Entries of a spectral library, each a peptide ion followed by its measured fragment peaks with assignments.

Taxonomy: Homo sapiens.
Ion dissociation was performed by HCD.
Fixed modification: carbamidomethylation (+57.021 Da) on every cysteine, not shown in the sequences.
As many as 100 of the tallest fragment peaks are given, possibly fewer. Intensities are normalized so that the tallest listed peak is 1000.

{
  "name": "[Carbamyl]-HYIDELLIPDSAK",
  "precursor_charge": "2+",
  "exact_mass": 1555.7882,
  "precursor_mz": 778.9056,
  "peak_list": [[110.0714,282,"immonium H"],[120.0808,88],[120.3753,17],[120.9043,16],[129.1021,95,"y1-H2O"],[130.0861,107,"y1-NH3"],[136.0758,72,"immonium Y"],[147.1128,153,"y1"],[153.0770,267,"a1"],[157.1338,48],[157.8628,17],[159.0917,31],[166.7160,19],[173.0923,19],[181.0719,356,"b1"],[183.1489,43],[185.1282,24],[193.0941,16],[213.0869,86,"internal-PD"],[218.1499,55,"y2"],[227.1757,20,"internal-LL"],[245.0772,30,"internal-DE"],[272.6857,16],[273.1345,183],[282.1081,41],[286.1396,17],[287.1710,35,"y3-H2O"],[299.1140,162],[301.1296,166],[305.1818,203,"y3"],[325.1517,22],[327.1081,40],[343.1596,18],[344.1353,291,"b2"],[353.1463,47],[357.1776,19],[357.2492,41],[358.1605,179,"internal-IDE"],[371.1566,78,"internal-PDSA"],[389.1695,19],[392.1810,24,"internal-YID"],[392.6524,18],[396.2033,41],[412.1975,293],[414.2135,25],[420.2099,55,"y4"],[440.1937,70],[457.2204,32,"b3"],[471.2453,180,"internal-IDEL"],[499.2522,64,"y5-H2O"],[501.2406,16],[517.2614,1000,"y5"],[521.2231,45,"internal-YIDE"],[529.2405,50],[550.3167,17],[555.2192,130],[556.3354,26],[571.7854,23],[572.2465,30,"b4"],[572.2757,20],[572.8687,17],[584.3275,67],[630.3458,101,"y6"],[634.3098,55],[640.2744,19],[656.2647,25],[658.2794,42],[684.2631,120],[690.6424,21],[701.2913,99,"b5"],[703.0316,16],[743.4299,69,"y7"],[748.3844,22],[757.4094,28],[759.3724,31],[771.3653,81],[774.4297,16],[782.4747,16],[785.6887,16],[786.3817,17,"a6"],[788.8422,15],[797.3477,103],[814.3751,69,"b6"],[856.5144,52,"y8"],[872.4436,26],[884.4534,84],[892.3757,16],[927.4548,30,"b7"],[985.5585,34,"y9"],[990.0476,16],[997.5322,39],[1084.4714,31],[1085.4695,120],[1100.5764,55,"y10"],[1111.9844,20],[1198.5500,38],[1213.6647,58,"y11"],[1304.4633,16],[1376.7302,20,"y12"],[1509.6896,15]]
}
Conf.: very strong

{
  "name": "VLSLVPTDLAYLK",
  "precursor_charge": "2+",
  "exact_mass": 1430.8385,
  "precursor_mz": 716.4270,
  "peak_list": [[173.1285,53,"internal-LS-CO"],[185.1649,189,"a2"],[199.1440,21],[201.1235,97,"internal-LS"],[213.1598,143,"b2"],[255.1698,24],[260.1969,10,"y2"],[267.2065,26],[282.1812,186,"b3-H2O"],[296.1969,58,"internal-LSL-H2O"],[300.1919,220,"b3"],[312.2281,25],[314.1350,19,"internal-PTD"],[314.2074,30,"internal-LSL"],[350.2445,15],[354.2386,19],[367.2707,66],[368.2517,31],[371.2665,19],[381.2495,148],[385.2809,76,"a4"],[395.2654,189,"b4-H2O"],[399.2604,174],[413.2757,179,"b4"],[423.2606,32,"y3"],[449.3128,26],[460.7576,18,"y8²⁺"],[466.3387,30],[467.3234,47],[484.3494,85,"a5"],[494.3377,100,"b5-H2O"],[498.2555,16,"internal-PTDLA"],[512.3445,137,"b5"],[607.3817,40,"y5"],[661.3188,41,"internal-PTDLAY"],[722.4025,11,"y6"],[746.4052,11],[774.4044,26],[823.4553,12,"y7"],[902.4919,14,"y8-H2O"],[920.5089,1000,"y8"],[1019.5769,131,"y9"],[1132.6628,30,"y10"],[1219.6946,135,"y11"]]
}
Conf.: very strong